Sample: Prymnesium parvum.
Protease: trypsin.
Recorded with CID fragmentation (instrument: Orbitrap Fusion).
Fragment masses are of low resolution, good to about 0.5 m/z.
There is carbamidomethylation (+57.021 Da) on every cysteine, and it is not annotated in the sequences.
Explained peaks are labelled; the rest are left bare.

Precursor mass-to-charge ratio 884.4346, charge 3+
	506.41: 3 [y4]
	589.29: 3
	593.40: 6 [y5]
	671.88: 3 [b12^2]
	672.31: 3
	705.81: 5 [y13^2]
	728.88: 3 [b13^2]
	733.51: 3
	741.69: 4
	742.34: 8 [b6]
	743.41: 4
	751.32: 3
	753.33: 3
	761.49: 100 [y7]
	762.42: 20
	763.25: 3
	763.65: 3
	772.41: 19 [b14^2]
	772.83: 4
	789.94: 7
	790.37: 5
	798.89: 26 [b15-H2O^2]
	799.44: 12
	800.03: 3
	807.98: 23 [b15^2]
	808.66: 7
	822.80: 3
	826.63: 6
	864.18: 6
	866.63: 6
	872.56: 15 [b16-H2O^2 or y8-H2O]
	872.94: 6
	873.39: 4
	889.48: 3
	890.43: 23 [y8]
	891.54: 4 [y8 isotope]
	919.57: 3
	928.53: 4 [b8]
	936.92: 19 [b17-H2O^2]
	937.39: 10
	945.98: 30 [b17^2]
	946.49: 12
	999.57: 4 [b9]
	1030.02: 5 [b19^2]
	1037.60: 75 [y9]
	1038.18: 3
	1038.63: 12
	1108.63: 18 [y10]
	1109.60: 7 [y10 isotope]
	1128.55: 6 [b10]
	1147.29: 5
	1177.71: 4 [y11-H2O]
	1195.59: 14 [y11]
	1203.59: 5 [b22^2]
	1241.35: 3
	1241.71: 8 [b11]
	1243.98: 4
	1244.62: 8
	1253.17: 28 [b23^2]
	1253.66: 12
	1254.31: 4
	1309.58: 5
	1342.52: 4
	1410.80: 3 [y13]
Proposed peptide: AYHEQLSVAEITNSAFEPASM(ox)LVK [confident]
Mass error: -4.9 ppm; Intensity explained: 70%; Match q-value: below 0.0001; Measured neutral mass: 2650.282 Da